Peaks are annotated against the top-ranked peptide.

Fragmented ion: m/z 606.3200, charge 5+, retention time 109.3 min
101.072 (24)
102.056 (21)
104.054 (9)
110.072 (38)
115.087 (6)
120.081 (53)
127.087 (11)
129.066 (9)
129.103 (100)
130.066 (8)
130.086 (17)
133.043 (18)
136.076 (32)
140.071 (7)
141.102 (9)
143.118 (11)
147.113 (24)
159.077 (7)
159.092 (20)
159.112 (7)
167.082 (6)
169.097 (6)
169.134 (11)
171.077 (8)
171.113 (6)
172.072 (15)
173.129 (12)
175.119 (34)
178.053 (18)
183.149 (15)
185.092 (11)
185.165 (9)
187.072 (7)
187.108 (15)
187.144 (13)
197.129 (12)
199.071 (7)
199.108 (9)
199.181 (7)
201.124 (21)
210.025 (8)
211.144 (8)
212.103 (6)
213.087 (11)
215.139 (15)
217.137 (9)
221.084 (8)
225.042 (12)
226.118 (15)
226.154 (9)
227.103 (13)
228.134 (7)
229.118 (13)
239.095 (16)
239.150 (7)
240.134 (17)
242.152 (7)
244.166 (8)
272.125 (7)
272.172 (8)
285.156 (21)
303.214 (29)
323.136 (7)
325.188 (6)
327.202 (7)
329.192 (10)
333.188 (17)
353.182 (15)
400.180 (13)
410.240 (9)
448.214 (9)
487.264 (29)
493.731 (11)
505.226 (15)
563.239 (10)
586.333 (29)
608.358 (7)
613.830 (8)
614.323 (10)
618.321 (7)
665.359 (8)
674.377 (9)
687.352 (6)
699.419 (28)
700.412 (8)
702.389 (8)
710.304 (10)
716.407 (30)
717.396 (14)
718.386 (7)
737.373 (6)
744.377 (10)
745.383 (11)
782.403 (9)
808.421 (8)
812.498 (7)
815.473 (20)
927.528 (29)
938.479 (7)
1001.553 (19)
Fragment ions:
| m/z | ion |
|---|---|
| 175.119 | y(1) |
| 303.214 | y(2) |
| 716.407 | y(6) |
| 815.473 | y(7) |
| 1001.553 | y(8) |
| 702.389 | y(12)++ |
| 782.403 | y(13)++ |
| 239.150 | b(2)-H2O |
| 240.134 | b(2)-NH3 |
| 410.240 | b(4)-NH3 |
| 674.377 | b(13)-NH3++ |
| 101.072 | a(1) |
| 102.056 | Imm-E |
| 133.043 | Imm-C(cam) |
| 159.092 | Imm-W |
Ranking:
- QKGLPQVKPETASVC[Carbamidomethyl]STTLWVGQLDKR as its M+1 isotope, long shot, 35%
- QKGLPQ[Deamidated]VKPETASVC[Carbamidomethyl]STTLWVGQLDKR, long shot, 35%
- Q[Deamidated]KGLPQVKPETASVC[Carbamidomethyl]STTLWVGQLDKR, long shot, 15%
Species: Homo sapiens | Measured neutral mass: 3026.564 Da (M+1 peak)

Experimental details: The sample analysed here came from Homo sapiens. Experimental condition: material: peripheral blood mononuclear cells; treatment: inflammatory stimulation plus dexamethasone; extract: nuclear proteins; method: Q Exactive LC-MS/MS. Proteolysis was carried out with trypsin. The spectra were recorded with HCD fragmentation.